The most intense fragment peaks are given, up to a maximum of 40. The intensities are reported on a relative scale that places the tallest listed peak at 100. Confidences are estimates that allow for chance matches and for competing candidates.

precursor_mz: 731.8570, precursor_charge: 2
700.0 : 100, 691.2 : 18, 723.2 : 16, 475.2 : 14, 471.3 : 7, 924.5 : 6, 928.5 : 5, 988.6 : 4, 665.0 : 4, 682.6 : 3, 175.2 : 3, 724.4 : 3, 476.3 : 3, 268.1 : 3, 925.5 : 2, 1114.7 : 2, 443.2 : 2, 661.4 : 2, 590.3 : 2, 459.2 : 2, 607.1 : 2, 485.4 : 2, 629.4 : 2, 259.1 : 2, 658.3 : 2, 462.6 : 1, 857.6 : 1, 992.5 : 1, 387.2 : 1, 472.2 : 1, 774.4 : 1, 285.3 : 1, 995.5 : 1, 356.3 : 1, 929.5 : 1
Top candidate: QRADAM(ox)LADAQTR
Match confidence: secure
Could also be: none found
Precursor mass error: +0.0 ppm; Matched intensity: 26%; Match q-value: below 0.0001; Protein: Cell wall synthesis protein Wag31 (wag31, A0R006); Protein's organism: Mycolicibacterium smegmatis; Neutral mass: 1461.699 Da; Residues the ladder does not order: Q1-R2, A5-A8, A10-T12
Identified fragments:
175.2: y1
268.1: b2-NH3
285.3: b2
356.3: b3
443.2: a4
471.3: b4
472.2: b4 isotope
475.2: y4
476.3: y4 isotope
590.3: y5
723.2: prec-H2O²⁺
988.6: b9

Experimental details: The origin of the sample is Mycolicibacterium smegmatis. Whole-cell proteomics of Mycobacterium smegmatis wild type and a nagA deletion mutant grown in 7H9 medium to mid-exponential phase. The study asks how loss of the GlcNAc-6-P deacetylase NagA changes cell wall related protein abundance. Sample conditions: material: whole cells; medium: Middlebrook 7H9; time: mid-exponential phase (OD600 0.8); genotype: nagA deletion mutant. Proteins were cut into peptides with trypsin. Acquisition was done on Orbitrap Fusion. Fragment tolerance: 0.5 m/z.